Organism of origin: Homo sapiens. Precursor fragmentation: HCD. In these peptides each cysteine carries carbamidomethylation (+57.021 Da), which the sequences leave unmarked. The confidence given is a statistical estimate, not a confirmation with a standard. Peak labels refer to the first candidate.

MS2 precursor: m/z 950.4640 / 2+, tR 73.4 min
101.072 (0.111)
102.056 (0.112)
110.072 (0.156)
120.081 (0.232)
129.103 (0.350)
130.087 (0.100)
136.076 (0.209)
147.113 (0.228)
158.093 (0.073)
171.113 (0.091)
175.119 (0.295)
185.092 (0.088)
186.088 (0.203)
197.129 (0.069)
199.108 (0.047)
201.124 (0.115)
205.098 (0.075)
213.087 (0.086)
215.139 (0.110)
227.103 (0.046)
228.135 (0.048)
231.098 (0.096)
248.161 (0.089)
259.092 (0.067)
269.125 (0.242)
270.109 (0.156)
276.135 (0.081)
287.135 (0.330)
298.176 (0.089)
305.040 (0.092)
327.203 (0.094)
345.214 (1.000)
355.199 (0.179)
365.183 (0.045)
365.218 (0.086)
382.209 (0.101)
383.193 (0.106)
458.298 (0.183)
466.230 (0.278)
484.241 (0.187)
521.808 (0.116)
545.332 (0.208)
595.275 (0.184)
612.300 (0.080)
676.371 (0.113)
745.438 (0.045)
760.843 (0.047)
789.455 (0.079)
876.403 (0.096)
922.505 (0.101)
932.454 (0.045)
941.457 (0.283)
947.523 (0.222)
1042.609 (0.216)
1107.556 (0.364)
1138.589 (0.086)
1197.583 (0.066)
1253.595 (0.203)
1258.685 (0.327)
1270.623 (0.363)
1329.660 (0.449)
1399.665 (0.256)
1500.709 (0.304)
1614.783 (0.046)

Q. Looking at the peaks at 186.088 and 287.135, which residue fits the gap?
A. With a residue mass of 101.048, threonine (T) matches the gap of 101.047.

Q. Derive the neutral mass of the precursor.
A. The neutral mass is 1898.913 Da, from (m/z − 1.00728) × 2.

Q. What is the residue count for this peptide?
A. Residues: 17.

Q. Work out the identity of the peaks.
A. 101.072: a(1), 102.056: imm(E), 129.103: y(1)-H2O, 130.087: y(1)-NH3, 136.076: imm(Y), 147.113: y(1), 158.093: a(2), 171.113: internal PT-CO, 186.088: b(2), 197.129: internal TL-H2O, 199.108: internal PT, 201.124: internal SL, 213.087: internal TE-H2O, 215.139: internal TL, 231.098: internal TE, 248.161: y(2), 269.125: b(3)-H2O, 270.109: b(3)-NH3, 287.135: b(3), 298.176: internal SLP, 327.203: y(3)-H2O, 345.214: y(3), 382.209: b(4)-H2O, 383.193: b(4)-NH3, 458.298: y(4), 484.241: b(5)-NH3, 545.332: y(5), 612.300: b(6)-H2O, 676.371: y(6), 789.455: y(7), 941.457: precursor-H2O^2, 947.523: y(9), 1107.556: y(10), 1253.595: y(11)-NH3, 1270.623: y(11), 1399.665: y(12), 1500.709: y(13)

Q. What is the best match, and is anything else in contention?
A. QGTLTEYCGTLMSLPTK
Posterior probability: 99%
Lower-ranked matches: none close

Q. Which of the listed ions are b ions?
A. b2 and b3.

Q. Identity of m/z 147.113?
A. The annotation at m/z 147.113 is y(1), which stands for the last residue (K), charge 1+.

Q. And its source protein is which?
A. Putative neutrophil cytosol factor 1B (NCF1B, A6NI72), residues 92 to 108.